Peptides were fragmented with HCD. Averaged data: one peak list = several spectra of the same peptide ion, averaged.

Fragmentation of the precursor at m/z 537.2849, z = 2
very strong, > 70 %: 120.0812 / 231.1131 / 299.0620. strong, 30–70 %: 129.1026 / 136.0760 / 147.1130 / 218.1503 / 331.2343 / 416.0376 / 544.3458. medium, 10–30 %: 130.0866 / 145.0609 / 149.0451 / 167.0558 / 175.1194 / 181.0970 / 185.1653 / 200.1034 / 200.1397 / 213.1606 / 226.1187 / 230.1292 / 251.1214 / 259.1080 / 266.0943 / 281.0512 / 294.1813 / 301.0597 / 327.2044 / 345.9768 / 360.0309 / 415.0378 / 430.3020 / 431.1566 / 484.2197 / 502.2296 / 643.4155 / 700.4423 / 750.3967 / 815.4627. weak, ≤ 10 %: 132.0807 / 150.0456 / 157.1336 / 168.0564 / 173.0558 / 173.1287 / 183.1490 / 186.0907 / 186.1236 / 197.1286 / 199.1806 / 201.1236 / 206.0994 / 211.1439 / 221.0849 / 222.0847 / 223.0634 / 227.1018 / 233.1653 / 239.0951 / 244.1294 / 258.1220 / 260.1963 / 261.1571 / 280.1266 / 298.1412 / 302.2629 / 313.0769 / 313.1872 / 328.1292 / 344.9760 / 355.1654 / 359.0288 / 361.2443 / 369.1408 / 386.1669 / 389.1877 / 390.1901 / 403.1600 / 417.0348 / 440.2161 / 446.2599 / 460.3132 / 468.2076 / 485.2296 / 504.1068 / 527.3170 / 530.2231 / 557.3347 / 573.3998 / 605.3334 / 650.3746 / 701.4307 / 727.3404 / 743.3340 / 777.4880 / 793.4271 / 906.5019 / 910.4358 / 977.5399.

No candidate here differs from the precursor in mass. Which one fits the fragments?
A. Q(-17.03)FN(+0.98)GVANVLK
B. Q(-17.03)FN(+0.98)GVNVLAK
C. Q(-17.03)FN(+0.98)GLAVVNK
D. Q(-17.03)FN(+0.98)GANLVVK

Best fit: B
Ion types: b and y; matched: 9 for A, 12 for B, 7 for C and 6 for D.

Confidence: confident
Annotation: y1 (147.1130), y2 (218.1503), y3 (331.2343), y4 (430.3020), y5 (544.3458), y6 (643.4155), y7 (700.4423), y8 (815.4627), b2 (259.1080), b4 (431.1566), b5 (530.2231), b7 (743.3340), y1-H2O (129.1026), y1-NH3 (130.0866), y2-H2O (200.1397), y2-NH3 (201.1236), y5-NH3 (527.3170), b9-NH3 (910.4358), a2 (231.1131), a4 (403.1600), a5 (502.2296), VNV internal (313.1872), NVL internal (327.2044), N(+0.98)GVN internal (386.1669), immonium F (120.0812)